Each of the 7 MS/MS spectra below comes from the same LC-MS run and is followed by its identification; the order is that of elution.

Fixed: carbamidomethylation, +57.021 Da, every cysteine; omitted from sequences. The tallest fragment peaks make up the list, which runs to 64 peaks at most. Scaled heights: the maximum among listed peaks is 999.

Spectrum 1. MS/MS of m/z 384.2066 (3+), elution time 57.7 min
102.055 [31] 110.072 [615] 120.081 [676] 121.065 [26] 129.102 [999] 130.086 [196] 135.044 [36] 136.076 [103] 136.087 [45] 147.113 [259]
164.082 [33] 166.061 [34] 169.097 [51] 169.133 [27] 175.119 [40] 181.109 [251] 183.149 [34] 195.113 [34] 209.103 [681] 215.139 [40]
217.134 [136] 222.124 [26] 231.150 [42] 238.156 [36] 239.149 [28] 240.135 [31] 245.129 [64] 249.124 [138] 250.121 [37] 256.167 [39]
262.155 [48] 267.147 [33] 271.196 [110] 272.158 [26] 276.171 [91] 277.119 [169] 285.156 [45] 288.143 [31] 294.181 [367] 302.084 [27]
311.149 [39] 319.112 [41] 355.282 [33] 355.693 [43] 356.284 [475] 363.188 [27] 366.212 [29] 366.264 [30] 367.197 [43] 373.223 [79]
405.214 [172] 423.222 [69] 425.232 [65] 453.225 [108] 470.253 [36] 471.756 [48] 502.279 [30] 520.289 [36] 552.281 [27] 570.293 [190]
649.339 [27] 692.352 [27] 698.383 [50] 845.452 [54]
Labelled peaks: y1 +K 147.113, y2 +F 294.181, y3 +E 423.222, y4 +F 570.293, y5 +K 698.383, y6 +F 845.452, y7^2 +P 471.756, b2 +HA 209.103, b4 +PF 453.225, y1-H2O 129.102, y1-NH3 130.086, y2-H2O 276.171, y3-H2O 405.214, y4-H2O 552.281, b3-H2O 288.143, b6-H2O^2 355.693, a2 181.109, a4 425.232, AP internal 169.097, PF-CO internal 217.134, PF internal 245.129, FE-CO internal 249.124, FE internal 277.119, PFK internal 373.223, PFKF internal 520.289, PFKFE internal 649.339, imm E 102.055, imm H 110.072, imm F 120.081
Rank 1: HAPFKFEFK
Estimated confidence: 99%
Mods: none
Cleavages seen: 7 of 8
Residues whose order the peaks leave open: H1-A2

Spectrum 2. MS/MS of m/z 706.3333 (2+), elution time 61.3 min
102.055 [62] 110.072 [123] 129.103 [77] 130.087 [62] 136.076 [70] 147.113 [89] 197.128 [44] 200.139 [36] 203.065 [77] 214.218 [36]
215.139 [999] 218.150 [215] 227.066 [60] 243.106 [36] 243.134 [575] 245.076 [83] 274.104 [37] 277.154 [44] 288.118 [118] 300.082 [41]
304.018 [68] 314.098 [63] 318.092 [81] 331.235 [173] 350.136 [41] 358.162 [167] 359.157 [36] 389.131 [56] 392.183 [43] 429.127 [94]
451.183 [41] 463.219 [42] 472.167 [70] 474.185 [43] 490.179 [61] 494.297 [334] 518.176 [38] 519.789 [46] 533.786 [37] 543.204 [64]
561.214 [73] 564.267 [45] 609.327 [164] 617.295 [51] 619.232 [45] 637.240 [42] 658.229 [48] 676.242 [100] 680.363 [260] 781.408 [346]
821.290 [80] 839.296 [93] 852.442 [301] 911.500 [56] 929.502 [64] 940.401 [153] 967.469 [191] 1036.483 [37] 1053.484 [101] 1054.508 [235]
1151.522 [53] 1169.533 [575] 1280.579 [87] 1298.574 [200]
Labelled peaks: y1 +K 147.113, y2 +A 218.150, y3 +L 331.235, y4 +Y 494.297, y5 +D 609.327, y6 +A 680.363, y7 +T 781.408, y8 +A 852.442, y9 +D 967.469, y10 +S 1054.508, y11 +D 1169.533, y12 +E 1298.574, b2 +IE 243.134, b3 +D 358.162, y1-H2O 129.103, y1-NH3 130.087, y2-H2O 200.139, y10-H2O 1036.483, y11-H2O 1151.522, a2 215.139, DS internal 203.065, ED-H2O internal 227.066, ED internal 245.076, SDA internal 274.104, YL internal 277.154, DAT internal 288.118, DSD-H2O internal 300.082, DSD internal 318.092, ADY internal 350.136, DATA internal 359.157, DSDA internal 389.131, DYL internal 392.183, TADY internal 451.183, ADYL internal 463.219, imm E 102.055, imm Y 136.076
Rank 1: IEDSDATADYLAK
Estimated confidence: 99%
Mods: none
Cleavages seen: 12 of 12
Residues whose order the peaks leave open: none

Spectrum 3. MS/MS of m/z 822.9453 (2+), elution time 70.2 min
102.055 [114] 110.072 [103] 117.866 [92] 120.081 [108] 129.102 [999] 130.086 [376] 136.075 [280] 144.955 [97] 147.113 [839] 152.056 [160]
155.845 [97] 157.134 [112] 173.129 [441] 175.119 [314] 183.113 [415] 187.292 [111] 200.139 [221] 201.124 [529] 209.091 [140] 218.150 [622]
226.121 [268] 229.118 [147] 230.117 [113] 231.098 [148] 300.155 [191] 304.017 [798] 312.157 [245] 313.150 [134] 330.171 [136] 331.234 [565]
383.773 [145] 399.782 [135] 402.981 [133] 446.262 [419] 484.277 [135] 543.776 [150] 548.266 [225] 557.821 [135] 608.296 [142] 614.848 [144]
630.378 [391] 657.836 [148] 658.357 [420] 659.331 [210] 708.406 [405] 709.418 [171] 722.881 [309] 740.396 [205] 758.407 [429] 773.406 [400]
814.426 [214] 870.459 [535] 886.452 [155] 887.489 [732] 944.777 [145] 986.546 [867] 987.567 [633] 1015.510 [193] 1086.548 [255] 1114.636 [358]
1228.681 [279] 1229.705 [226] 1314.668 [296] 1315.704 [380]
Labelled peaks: y1 +K 147.113, y2 +A 218.150, y3 +L 331.234, y4 +D 446.262, y6 +AL 630.378, y8 +QE 887.489, y9 +V 986.546, y10 +K 1114.636, y10^2 557.821, y11 +N 1228.681, y11^2 614.848, y12 +S 1315.704, y12^2 658.357, y13^2 +E 722.881, y14^2 +T 773.406, b2 +VT 201.124, b3 +E 330.171, b6 +SNK 659.331, b7 +V 758.407, b8 +Q 886.452, b9 +E 1015.510, b10 +A 1086.548, b10^2 543.776, b12 +LD 1314.668, b12^2 657.836, y1-H2O 129.102, y1-NH3 130.086, y2-H2O 200.139, y8-NH3 870.459, b2-H2O 183.113, b3-H2O 312.157, b7-H2O 740.396, a2 173.129, parent-NH3^2 814.426, LD internal 229.118, TE internal 231.098, ALD internal 300.155, imm E 102.055
Rank 1: VTESNKVQEALDLAK
Estimated confidence: 99%
Mods: none
Cleavages seen: 14 of 14
Residues whose order the peaks leave open: none

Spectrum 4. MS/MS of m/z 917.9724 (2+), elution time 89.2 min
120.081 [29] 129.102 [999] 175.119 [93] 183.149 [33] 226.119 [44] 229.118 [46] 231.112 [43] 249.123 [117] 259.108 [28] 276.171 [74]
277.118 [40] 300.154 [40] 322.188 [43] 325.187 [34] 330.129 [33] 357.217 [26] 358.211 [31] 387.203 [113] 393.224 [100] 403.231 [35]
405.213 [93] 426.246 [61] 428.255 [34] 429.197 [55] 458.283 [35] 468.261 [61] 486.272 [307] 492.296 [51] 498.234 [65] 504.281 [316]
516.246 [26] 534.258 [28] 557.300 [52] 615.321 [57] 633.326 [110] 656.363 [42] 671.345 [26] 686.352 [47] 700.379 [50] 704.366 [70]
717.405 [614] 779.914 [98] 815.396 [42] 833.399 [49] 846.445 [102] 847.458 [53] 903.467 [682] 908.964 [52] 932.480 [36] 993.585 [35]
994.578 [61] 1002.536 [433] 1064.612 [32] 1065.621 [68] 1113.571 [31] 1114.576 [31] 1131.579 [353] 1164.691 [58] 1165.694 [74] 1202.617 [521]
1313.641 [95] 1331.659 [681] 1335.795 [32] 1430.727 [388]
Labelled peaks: y1 +R 175.119, y2 +F 322.188, y3 +A 393.224, y4 +V 492.296, y6 +PQ 717.405, y7 +E 846.445, y8 +G 903.467, y9 +V 1002.536, y10 +E 1131.579, y11 +A 1202.617, y12 +E 1331.659, y13 +V 1430.727, y14^2 +K 779.914, b2 +EF 277.118, b3 +K 405.213, b4 +V 504.281, b5 +E 633.326, b6 +A 704.366, b7 +E 833.399, b8 +V 932.480, y6-NH3 700.379, y10-H2O 1113.571, y12-H2O 1313.641, b2-H2O 259.108, b3-H2O 387.203, b4-H2O 486.272, b6-H2O 686.352, b7-H2O 815.396, a2 249.123, parent-H2O^2 908.964, PQ internal 226.119, VE internal 229.118, FK internal 276.171, VEA internal 300.154, PQV internal 325.187, EAE internal 330.129, VEAE internal 429.197, imm F 120.081, y10-H2O iso1 1114.576
Rank 1: EFKVEAEVGEPQVAFR
Estimated confidence: 99%
Mods: none
Cleavages seen: 13 of 15
Residues whose order the peaks leave open: E1-F2, P11-Q12

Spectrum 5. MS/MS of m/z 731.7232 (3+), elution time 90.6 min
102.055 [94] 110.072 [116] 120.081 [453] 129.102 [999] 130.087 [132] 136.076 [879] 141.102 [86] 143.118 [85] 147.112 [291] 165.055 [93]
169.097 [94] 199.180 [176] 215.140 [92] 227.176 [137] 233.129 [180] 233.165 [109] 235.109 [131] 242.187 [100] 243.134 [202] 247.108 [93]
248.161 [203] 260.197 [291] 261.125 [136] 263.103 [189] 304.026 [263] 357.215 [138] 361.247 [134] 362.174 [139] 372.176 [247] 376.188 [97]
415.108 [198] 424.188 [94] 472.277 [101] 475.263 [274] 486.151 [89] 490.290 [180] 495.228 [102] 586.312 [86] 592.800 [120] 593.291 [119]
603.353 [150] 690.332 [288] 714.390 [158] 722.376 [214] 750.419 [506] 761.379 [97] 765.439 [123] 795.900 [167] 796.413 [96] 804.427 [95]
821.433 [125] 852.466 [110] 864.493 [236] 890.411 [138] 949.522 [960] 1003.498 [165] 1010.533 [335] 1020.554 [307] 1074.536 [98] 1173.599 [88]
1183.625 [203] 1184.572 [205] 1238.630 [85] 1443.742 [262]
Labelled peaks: y1 +K 147.112, y2 +I 260.197, y4 +PD 472.277, y6 +HR 765.439, y7 +S 852.466, y8 +P 949.522, y8^2 475.263, y9 +A 1020.554, y10 +Y 1183.625, y12 +PY 1443.742, y12^2 722.376, y13^2 +F 795.900, b2 +KL 242.187, b3 +D 357.215, b5 +FV 603.353, b6 +F 750.419, b8 +PY 1010.533, b9 +Y 1173.599, y1-H2O 129.102, y1-NH3 130.087, AP-CO internal 141.102, AP internal 169.097, PY-CO internal 233.129, YA internal 235.109, PY internal 261.125, DF internal 263.103, DFV internal 362.174, LDF internal 376.188, PYY internal 424.188, PSHRPD internal 690.332, imm H 110.072, imm F 120.081, imm Y 136.076
Rank 1: KLDFVFPYYAPSHRPDIK
Estimated confidence: 99%
Mods: none
Cleavages seen: 12 of 17
Residues whose order the peaks leave open: K1-L2, F4-V5, P7-Y8, H13-R14, P15-D16

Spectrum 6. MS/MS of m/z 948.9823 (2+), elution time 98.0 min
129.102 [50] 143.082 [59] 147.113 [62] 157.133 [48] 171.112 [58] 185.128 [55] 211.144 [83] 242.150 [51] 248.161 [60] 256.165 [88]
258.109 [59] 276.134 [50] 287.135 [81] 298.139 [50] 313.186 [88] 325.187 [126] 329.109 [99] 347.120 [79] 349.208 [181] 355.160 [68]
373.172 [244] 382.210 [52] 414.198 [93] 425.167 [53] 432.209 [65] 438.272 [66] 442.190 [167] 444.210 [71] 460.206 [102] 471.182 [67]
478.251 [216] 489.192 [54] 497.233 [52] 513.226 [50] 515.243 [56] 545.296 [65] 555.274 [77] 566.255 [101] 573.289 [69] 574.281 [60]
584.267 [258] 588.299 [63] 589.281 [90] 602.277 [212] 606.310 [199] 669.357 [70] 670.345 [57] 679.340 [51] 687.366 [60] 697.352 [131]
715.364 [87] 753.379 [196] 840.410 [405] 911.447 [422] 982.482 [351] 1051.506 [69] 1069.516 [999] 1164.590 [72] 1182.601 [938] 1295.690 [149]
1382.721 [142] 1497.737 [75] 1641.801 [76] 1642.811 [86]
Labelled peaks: y1 +K 147.113, y2 +T 248.161, y3 +T 349.208, y4 +E 478.251, y5 +Q 606.310, y6 +F 753.379, y7 +S 840.410, y8 +A 911.447, y9 +A 982.482, y10 +S 1069.516, y11 +I 1182.601, y12 +I 1295.690, y13 +S 1382.721, y14 +D 1497.737, y16 +GS 1641.801, b2 +AA 143.082, b3 +I 256.165, b4 +G 313.186, b6 +SD 515.243, b7 +S 602.277, b8 +I 715.364, y1-H2O 129.102, y5-H2O 588.299, y5-NH3 589.281, y10-H2O 1051.506, y11-H2O 1164.590, b5-H2O 382.210, b6-H2O 497.233, b7-H2O 584.267, b8-H2O 697.352, a7 574.281, a8 687.366, AI-CO internal 157.133, IG internal 171.112, AI internal 185.128, AIG internal 242.150, QE internal 258.109, FQ internal 276.134, GSDS internal 347.120, IGSD internal 373.172, QETT internal 460.206, y16 iso1 1642.811
Rank 1: AAIGSDSIISAASFQETTK
Estimated confidence: 99%
Mods: none
Cleavages seen: 17 of 18
Residues whose order the peaks leave open: none

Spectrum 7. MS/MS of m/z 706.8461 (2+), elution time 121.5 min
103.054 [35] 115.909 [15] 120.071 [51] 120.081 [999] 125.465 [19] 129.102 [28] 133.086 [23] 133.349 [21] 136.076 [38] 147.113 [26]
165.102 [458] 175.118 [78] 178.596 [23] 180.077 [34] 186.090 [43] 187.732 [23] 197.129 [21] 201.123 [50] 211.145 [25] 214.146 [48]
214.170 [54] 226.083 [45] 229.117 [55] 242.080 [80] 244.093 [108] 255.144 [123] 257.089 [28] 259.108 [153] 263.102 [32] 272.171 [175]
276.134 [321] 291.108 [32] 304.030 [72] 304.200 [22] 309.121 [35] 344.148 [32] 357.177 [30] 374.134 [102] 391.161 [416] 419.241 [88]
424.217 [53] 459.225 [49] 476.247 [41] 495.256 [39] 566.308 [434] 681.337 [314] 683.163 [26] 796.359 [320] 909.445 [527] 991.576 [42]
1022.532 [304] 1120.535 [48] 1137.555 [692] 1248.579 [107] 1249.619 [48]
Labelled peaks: y1 +R 175.118, y2 +P 272.171, y3 +F 419.241, y4 +F 566.308, y5 +D 681.337, y6 +D 796.359, y7 +L 909.445, y8 +I 1022.532, y9 +D 1137.555, b2 +FQ 276.134, b3 +D 391.161, y2-NH3 255.144, y9-NH3 1120.535, y10-NH3 1248.579, b2-NH3 259.108, b3-NH3 374.134, DI-CO internal 201.123, DI internal 229.117, QD internal 244.093, DF internal 263.102, LDD internal 344.148, QDI internal 357.177, imm F 120.081
Rank 1: FQDILDDFFPR
Estimated confidence: 99%
Mods: none
Cleavages seen: 9 of 10
Residues whose order the peaks leave open: F1-Q2

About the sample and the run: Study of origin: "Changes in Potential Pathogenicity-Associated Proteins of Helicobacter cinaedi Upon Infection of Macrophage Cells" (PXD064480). Species: Helicobacter cinaedi CCUG 18818 = ATCC BAA-847. Bacterial cells lysed in SDS/urea, reduced with DTT, alkylated with iodoacetamide, trypsin digested, StageTip desalted; nanoLC on 50 cm C18 column, Q Exactive HF-X DDA top-15 HCD; Mascot and X! Tandem search. Experimental condition: strain: ATCC BAA-847. The protease here was trypsin.